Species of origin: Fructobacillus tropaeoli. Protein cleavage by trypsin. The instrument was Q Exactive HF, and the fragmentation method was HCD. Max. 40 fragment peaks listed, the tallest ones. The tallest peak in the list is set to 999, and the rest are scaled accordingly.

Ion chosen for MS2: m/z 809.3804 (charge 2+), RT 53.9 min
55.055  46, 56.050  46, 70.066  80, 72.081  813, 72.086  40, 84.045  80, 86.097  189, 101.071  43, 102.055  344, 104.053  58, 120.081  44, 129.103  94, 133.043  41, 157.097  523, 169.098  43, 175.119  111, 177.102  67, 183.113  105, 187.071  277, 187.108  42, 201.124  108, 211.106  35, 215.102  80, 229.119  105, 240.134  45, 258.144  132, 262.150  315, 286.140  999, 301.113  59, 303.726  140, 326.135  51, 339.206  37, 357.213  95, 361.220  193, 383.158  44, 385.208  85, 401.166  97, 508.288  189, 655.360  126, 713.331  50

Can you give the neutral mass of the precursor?
The value is 1616.746 Da, the product of (m/z − 1.00728) and 2.

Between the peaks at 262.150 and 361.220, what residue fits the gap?
The step is 99.070; valine (V) has residue mass 99.068 and matches it.

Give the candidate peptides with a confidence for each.
VGEVDGQDYFFVSR - 99%

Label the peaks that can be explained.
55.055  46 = ?, 56.050  46 = ?, 70.066  80 = ?, 72.081  813 = imm V, 72.086  40 = ?, 84.045  80 = imm E-H2O, 86.097  189 = ?, 101.071  43 = imm Q, 102.055  344 = imm E, 104.053  58 = ?, 120.081  44 = imm F, 129.103  94 = a2, 133.043  41 = ?, 157.097  523 = b2, 169.098  43 = int. VS-H2O, 175.119  111 = y1, 177.102  67 = ?, 183.113  105 = ?, 187.071  277 = int. GE, 187.108  42 = int. VS, 201.124  108 = int. EV-CO, 211.106  35 = int. EV-H2O, 215.102  80 = int. VD, 229.119  105 = int. EV, 240.134  45 = ?, 258.144  132 = a3, 262.150  315 = y2, 286.140  999 = b3, 301.113  59 = int. DGQ, 303.726  140 = ?, 326.135  51 = ?, 339.206  37 = ?, 357.213  95 = a4, 361.220  193 = y3, 383.158  44 = ?, 385.208  85 = b4, 401.166  97 = int. GEVD, 508.288  189 = y4, 655.360  126 = y5, 713.331  50 = ?

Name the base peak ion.
m/z 286.140 is identified as b3, representing the first 3 residues (VGE), charge 1+.

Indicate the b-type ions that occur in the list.
b2, b3 and b4.